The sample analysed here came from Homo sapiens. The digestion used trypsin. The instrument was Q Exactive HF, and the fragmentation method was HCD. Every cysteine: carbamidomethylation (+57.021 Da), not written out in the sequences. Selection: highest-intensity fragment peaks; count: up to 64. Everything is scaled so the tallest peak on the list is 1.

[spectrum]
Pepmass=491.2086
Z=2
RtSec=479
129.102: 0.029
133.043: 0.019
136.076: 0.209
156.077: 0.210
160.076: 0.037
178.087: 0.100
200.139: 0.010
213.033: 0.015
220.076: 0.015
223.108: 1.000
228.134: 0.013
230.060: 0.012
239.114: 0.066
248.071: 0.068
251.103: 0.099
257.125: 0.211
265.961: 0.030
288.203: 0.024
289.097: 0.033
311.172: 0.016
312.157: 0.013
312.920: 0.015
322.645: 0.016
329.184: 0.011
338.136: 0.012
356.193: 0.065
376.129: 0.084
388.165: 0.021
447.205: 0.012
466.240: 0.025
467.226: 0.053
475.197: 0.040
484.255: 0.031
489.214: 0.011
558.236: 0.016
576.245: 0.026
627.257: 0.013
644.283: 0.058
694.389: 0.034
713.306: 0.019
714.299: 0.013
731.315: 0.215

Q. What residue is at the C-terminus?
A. Histidine, i.e. H.

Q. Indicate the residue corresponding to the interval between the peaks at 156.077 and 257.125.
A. Taking the difference yields 101.048, in agreement with threonine (T), residue mass 101.048.

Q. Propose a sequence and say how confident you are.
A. SYSCQVTH
Posterior probability: 99%

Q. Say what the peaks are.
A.
mz,ion
156.077,y1
257.125,y2
356.193,y3
484.255,y4
644.283,y5
322.645,y5^2
731.315,y6
251.103,b2
338.136,b3
239.114,y2-H2O
466.240,y4-H2O
467.226,y4-NH3
627.257,y5-NH3
713.306,y6-H2O
223.108,a2
200.139,int(QV-CO)
220.076,int(SC-CO)
228.134,int(QV)
230.060,int(SC-H2O)
248.071,int(SC)
289.097,int(CQ)
311.172,int(QVT-H2O)
329.184,int(QVT)
376.129,int(SCQ)
388.165,int(CQV)
475.197,int(SCQV)
489.214,int(CQVT)
133.043,Imm-C(cam)
136.076,Imm-Y

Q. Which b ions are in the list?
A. b2 and b3.